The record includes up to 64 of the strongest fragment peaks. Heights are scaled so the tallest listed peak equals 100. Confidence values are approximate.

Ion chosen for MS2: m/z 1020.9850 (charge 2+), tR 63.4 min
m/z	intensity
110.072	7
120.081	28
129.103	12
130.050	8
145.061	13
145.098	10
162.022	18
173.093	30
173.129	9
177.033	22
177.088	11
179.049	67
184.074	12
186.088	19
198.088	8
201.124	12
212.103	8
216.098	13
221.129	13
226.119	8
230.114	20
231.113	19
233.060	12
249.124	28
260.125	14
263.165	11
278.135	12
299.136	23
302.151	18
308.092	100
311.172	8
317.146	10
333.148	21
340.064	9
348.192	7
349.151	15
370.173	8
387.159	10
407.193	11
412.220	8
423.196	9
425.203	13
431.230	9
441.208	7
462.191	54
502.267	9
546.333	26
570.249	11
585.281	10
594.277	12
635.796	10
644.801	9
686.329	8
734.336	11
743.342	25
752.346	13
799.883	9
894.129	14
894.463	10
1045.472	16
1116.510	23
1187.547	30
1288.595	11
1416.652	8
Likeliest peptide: GQYVHTGSSGAAATQSLFTAS
Probability correct: 99%
Molecular formula: C87H133N25O32
Calculated mass: 2039.9548 Da
Bond coverage: 14 of 20
Residues whose order the peaks leave open: G1-Q2, V4-H5, S8-A11, A20-S21
What each peak is:
110.072  H immonium
120.081  F immonium
177.088  y_2+
186.088  b_2+
198.088  int SGA-H2O
216.098  int SGA
260.125  y_3-H2O+
278.135  y_3+
299.136  int TQS-H2O
317.146  int TQS
348.192  int SLF
349.151  b_3+
407.193  y_4-H2O+
425.203  y_4+
585.281  b_5+
594.277  b_13++
635.796  b_14-H2O++
644.801  b_14++
686.329  b_6+
743.342  b_7+
752.346  b_16++
799.883  b_17-H2O++
1045.472  b_11+
1116.510  b_12+
1187.547  b_13+
1288.595  b_14+
1416.652  b_15+

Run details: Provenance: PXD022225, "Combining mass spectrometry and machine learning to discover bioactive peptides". The material is from Mus musculus. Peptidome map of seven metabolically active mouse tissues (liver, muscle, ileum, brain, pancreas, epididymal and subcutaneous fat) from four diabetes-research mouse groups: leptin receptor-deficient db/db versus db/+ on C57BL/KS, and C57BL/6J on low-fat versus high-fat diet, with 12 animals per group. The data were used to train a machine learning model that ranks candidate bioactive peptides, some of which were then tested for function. Keep in mind that nobody digested this sample with a protease before measuring it. MS2 fragmentation method: HCD.